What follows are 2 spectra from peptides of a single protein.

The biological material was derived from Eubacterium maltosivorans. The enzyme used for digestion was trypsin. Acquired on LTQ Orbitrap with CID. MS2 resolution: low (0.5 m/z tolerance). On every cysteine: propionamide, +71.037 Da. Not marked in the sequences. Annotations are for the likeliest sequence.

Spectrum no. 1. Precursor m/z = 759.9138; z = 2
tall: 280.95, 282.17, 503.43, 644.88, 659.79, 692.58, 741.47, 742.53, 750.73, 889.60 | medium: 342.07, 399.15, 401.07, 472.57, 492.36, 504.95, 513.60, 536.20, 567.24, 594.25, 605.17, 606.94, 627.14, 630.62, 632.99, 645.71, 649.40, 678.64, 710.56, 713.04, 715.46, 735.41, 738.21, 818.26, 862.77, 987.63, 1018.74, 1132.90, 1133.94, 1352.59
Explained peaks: 492.36 y4, 889.60 y8, 1132.90 y10 +DK, 567.24 y10 2+, 659.79 y12 2+ +SV, 710.56 y13 2+ +T, 630.62 b6, 401.07 y7-H2O 2+, 750.73 prec-H2O 2+, 1133.94 y10 isotope
Candidates:
1) VTSVDKANVLETSR (99%)

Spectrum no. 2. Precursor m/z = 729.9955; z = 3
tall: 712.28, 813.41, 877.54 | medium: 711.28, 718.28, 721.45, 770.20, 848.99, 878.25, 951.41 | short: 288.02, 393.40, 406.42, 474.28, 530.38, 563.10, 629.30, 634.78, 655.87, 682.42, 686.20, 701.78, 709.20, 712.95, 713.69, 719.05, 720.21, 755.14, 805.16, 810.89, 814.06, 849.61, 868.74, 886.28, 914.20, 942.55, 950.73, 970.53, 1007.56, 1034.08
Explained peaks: 629.30 y5, 886.28 y7 +TR, 655.87 y10 2+ +M(ox)NY, 712.28 y11 2+ +L, 770.20 y12 2+ +D, 813.41 y13 2+ +S, 848.99 y14 2+ +A, 877.54 y15 2+ +G, 951.41 y16 2+ +F, 288.02 b3 +DGD, 563.10 b6 +FGA, 878.25 b9 +SDL, 1007.56 b18 2+
Candidates:
1) DGDFGASDLM(ox)NYTRPEVER (99%)

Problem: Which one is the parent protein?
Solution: 3-isopropylmalate dehydrogenase (leuB, A0A4P9C698).

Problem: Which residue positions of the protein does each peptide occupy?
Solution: DGDFGASDLMNYTRPEVER (149-167), VTSVDKANVLETSR (183-196).

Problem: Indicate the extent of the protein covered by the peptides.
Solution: 33 of 353 residues (9%).